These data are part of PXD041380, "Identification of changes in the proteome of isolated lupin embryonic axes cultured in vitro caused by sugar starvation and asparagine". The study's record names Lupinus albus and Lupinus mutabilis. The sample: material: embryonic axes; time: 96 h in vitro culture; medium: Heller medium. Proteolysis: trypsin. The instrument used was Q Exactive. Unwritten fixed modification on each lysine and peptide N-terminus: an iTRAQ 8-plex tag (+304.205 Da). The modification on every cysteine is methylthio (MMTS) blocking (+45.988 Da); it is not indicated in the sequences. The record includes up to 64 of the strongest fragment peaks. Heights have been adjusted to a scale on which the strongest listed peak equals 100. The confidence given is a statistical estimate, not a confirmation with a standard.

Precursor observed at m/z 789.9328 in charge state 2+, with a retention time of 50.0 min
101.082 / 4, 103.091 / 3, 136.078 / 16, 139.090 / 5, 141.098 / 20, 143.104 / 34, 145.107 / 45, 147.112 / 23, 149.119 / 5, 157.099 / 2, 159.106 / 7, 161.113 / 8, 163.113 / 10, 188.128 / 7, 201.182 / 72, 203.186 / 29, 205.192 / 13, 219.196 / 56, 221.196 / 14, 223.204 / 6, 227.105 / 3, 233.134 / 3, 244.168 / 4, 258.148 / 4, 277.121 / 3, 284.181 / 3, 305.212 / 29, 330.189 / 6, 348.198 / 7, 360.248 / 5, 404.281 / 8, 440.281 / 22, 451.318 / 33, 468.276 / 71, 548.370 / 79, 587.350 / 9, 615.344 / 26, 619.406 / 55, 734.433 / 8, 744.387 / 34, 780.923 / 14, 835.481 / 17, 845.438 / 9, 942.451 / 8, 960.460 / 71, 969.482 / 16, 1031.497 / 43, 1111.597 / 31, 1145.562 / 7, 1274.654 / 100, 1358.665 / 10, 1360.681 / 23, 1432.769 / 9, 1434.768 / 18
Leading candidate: YFETDAPK - 99%
Chemical formula: C59[13C]14H111N15[15N]2O21 | Monoisotopic mass: 1577.8551 Da | Error: -2.6 ppm | Bonds covered: 7 of 7 | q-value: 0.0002 | Residues the ladder does not order: none
Ions assigned:
  451.32 y1
  548.37 y2
  619.41 y3
  734.43 y4
  835.48 y5
  1111.60 y7
  468.28 b1
  615.34 b2
  744.39 b3
  845.44 b4
  960.46 b5
  1031.50 b6
  942.45 b5-H2O
  440.28 a1
  587.35 a2
  780.92 precursor-H2O++
  305.21 cleaved tag